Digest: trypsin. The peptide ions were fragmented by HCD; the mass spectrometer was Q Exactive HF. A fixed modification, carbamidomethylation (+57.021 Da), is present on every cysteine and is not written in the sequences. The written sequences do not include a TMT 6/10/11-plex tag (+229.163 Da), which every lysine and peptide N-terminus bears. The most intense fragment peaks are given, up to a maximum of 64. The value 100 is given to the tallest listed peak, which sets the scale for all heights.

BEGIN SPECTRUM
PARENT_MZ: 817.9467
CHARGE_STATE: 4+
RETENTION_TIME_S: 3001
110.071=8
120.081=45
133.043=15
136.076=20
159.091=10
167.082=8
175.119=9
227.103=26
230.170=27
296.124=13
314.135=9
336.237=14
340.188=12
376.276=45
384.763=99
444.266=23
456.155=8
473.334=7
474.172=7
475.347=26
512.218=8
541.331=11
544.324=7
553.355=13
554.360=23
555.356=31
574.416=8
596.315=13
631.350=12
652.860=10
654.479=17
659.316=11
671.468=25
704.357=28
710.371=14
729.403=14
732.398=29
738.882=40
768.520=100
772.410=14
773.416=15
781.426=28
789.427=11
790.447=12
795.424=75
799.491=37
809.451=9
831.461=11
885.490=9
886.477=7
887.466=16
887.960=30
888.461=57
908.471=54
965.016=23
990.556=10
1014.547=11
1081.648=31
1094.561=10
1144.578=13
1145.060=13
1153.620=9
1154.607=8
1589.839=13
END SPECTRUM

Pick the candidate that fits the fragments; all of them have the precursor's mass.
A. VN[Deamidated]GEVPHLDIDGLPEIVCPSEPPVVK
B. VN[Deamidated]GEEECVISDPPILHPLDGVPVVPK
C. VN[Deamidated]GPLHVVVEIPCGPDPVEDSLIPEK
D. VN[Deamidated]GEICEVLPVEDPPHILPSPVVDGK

A
b and y ions that find a matching peak: 21 for A, 7 for B, 2 for C and 2 for D.

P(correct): 98%
Annotated peaks: 110.071: H immonium; 133.043: C(cam) immonium; 227.103: int PE; 230.170: intact tag; 296.124: int PSE-H2O; 314.135: int PSE; 336.237: y4++; 340.188: int LPE; 376.276: y1; 384.763: y5++; 444.266: b2; 475.347: y2; 541.331: y8++; 574.416: y3; 596.315: b9++; 652.860: b10++; 671.468: y4; 710.371: b11++; 729.403: b5; 738.882: b12++; 768.520: y5; 795.424: b13++; 831.461: y13-H2O++; 908.471: b15++; 965.016: b16++; 1014.547: b17++; 1081.648: y8; 1094.561: b18++; 1589.839: b13